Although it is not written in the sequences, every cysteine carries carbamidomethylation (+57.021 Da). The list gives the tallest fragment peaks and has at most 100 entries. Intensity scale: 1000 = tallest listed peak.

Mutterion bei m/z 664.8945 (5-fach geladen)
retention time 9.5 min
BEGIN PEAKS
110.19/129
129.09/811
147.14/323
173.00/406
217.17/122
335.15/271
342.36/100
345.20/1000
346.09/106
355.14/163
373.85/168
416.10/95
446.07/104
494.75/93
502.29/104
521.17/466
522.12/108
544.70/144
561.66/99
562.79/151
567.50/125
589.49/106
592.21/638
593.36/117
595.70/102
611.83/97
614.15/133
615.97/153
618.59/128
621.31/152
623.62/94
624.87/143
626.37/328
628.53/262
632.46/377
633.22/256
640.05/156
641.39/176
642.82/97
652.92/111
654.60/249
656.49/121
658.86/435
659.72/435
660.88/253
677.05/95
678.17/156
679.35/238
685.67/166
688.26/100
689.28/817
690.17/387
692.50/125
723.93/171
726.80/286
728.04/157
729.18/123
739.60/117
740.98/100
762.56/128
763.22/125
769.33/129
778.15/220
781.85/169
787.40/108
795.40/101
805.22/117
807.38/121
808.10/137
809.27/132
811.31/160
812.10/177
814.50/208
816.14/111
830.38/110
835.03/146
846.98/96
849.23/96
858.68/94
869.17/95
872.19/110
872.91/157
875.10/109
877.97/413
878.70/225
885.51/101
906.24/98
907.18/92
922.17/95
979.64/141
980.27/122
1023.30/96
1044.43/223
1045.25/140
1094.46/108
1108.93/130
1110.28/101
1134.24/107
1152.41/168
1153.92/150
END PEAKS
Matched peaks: 147.14 (y1 +K) | 335.15 (y3 +TS) | 521.17 (y5 +AD) | 592.21 (y6 +A) | 689.28 (y7 +P) | 345.20 (y7 2+) | 416.10 (b4) | 807.38 (b14 2+) | 877.97 (b23 3+) | 129.09 (y1-H2O) | 1044.43 (y10-H2O) | 173.00 (a2) | 1094.46 (b19 2+ or y20 2+) | 522.12 (y5 13C) | 593.36 (y6 13C) | 690.17 (y7 13C) | 1045.25 (y10-H2O 13C)
Plausible peptides:
#1 SLKSEDETDEDHVQDHKHGADEEPAADTSK | 0.90
Modified residues: none; Calculated monoisotopic mass: 3319.4349 Da; Share of listed intensity explained: 34%; Backbone bonds with an ion: 7 of 29; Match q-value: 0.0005; Source protein: LD07342p (mip130, Q9W542); Residues: 791-820; Measured neutral mass: 3319.436 Da; Residues the ladder does not order: S1-S4, E5-Q14, D15-E23, A26-D27, T28-S29

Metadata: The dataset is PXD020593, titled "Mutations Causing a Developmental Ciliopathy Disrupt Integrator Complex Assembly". Species in the dataset: Drosophila melanogaster and Homo sapiens. The sample: strain: S2. Digestion was done with trypsin. Acquired on Orbitrap Fusion. Fragments were measured at unit resolution, so match them within 0.5 m/z.